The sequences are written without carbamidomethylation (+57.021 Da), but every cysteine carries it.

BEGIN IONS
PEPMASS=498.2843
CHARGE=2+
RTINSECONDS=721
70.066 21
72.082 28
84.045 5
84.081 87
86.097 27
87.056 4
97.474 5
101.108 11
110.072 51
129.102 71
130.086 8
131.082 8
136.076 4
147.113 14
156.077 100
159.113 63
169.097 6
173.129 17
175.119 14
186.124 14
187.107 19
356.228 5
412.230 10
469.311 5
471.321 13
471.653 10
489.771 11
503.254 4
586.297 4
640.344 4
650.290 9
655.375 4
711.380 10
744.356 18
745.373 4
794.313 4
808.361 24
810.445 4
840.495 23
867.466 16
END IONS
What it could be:
* KGVAIDAGKH	99%
Chemical formula: C43H74N14O13
Calculated mass: 994.5560 Da
Matched intensity: 55%
Backbone bonds with an ion: 8 of 9
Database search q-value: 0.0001
Measured neutral mass: 994.554 Da
Residues whose order the peaks leave open: G8-K9
Peak identities: {"y1 +H": 156.077, "y4 +AGK": 412.230, "y6 +ID": 640.344, "y7 +A": 711.380, "y8 +V": 810.445, "y9 +G": 867.466, "b2 +KG": 186.124, "b4 +VA": 356.228, "b5 +I": 469.311, "b7 +DA": 655.375, "b9 +GK": 840.495, "b2-NH3": 169.097, "a1": 101.108, "p-NH3 2+": 489.771, "V immonium": 72.082, "K-NH3 immonium": 84.081, "L/I immonium": 86.097, "H immonium": 110.072}

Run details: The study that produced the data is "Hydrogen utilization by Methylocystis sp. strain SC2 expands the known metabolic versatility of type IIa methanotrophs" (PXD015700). The sample derives from Methylocystis hydrogenophila. Experimental condition: strain: SC2; material: cells. Digested with trypsin. Source instrument: Q Exactive.